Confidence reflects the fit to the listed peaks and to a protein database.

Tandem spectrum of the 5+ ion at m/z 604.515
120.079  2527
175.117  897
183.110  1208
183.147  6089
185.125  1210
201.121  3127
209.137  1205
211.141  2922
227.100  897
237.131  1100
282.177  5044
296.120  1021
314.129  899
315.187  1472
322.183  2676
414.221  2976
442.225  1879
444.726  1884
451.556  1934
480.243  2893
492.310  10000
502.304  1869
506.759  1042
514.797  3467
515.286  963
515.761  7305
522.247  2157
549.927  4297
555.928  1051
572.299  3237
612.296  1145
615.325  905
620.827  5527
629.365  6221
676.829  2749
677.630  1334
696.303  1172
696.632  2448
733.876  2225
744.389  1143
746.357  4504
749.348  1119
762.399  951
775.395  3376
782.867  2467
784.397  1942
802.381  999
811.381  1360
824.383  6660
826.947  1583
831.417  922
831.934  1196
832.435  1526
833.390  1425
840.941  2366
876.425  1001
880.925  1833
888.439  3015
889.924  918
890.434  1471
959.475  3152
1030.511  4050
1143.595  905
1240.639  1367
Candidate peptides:
- HVVR(+10)PPPR(+10)S(ph)PEPDTLPLAAGSDHPLPR(+10) [0.99]
Calculated mass: 3017.5379 Da; Backbone bonds with an ion: 16 of 26; Protein match: F-box/LRR-repeat protein 19 (FBXL19, Q6PCT2); Position in protein: 400-426; Neutral mass: 3017.539 Da
Fragment annotation: y4 (492.310) | y10++ (515.761) | b14-H2O++ (824.383) | y5 (629.365) | LP-CO internal (183.147) | y12++ (620.827) | y2 (282.177) | y10 (1030.511) | b9-H3PO4++ (514.797) | y11++ (572.299) | y9 (959.475) | y8 (888.439) | y12+++ (414.221) | LP internal (211.141) | y9++ (480.243) | b11++ (676.829) | b13++ (782.867) | b15-H3PO4++ (840.941) | b13-H3PO4++ (733.876) | b13+++ (522.247) | b14-H3PO4++ (784.397) | b11+++ (451.556) | y8++ (444.726) | b4 (502.304) | b15-H2O++ (880.925) | y5++ (315.187) | b15++ iso1 (890.434) | b14++ (833.390) | y12 (1240.639) | y1 (185.125) | a2 (209.137) | y6 (744.389) | b2 (237.131) | b14+++ (555.928) | y10-H2O++ (506.759) | PDT-H2O internal (296.120) | y7 (831.417) | b15++ (889.924) | y11 (1143.595) | PDT internal (314.129) | PE internal (227.100)

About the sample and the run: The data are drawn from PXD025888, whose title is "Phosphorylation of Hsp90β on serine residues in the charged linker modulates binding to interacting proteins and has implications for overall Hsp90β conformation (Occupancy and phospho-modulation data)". Taxonomy: Homo sapiens. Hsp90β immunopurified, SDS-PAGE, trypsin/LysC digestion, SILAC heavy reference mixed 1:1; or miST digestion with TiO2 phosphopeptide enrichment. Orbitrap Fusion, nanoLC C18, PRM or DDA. The mass spectrometer was Orbitrap Fusion.